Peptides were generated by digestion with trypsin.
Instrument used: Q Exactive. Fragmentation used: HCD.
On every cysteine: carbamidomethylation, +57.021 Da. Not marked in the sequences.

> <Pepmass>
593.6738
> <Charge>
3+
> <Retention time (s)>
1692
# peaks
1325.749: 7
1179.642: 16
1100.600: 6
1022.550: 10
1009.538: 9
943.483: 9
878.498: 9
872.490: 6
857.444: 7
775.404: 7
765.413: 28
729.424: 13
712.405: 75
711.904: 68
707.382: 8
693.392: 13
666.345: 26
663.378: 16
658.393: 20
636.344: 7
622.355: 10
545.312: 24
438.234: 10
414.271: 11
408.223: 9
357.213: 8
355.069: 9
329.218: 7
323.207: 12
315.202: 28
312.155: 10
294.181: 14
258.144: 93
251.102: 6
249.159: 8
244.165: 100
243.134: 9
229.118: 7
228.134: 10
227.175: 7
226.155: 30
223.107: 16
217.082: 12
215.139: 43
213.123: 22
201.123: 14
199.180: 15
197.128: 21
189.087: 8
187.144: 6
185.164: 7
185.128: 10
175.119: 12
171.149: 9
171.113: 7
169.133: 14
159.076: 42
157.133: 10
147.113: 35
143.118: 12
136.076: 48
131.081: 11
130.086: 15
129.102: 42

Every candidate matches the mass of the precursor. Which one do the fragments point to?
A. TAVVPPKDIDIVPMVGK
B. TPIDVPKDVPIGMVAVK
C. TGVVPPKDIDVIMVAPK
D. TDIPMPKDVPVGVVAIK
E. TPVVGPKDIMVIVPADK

C, sequence TGVVPPKDIDVIMVAPK. b and y ions that find a matching peak: 1 for A, 1 for B, 15 for C, 2 for D and 5 for E.

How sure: very high, 99%
Assignments: 129.102 (y1-H2O), 130.086 (y1-NH3), 131.081 (a2), 143.118 (internal VA-CO), 147.113 (y1), 159.076 (b2), 169.133 (internal VP-CO), 171.113 (internal VA), 197.128 (internal VP), 201.123 (internal DI-CO), 226.155 (y2-H2O), 229.118 (internal DI), 244.165 (y2), 258.144 (b3), 294.181 (internal VPP), 315.202 (y3), 323.207 (internal PPK), 329.218 (a4), 357.213 (b4), 414.271 (y4), 438.234 (internal PPKD), 545.312 (y5), 658.393 (y6), 663.378 (y12(2+)), 666.345 (internal PPKDID), 711.904 (y13(2+)), 712.405 (y13(2+) iso1), 872.490 (y8), 1022.550 (b10), 1100.600 (y10), 1325.749 (y12)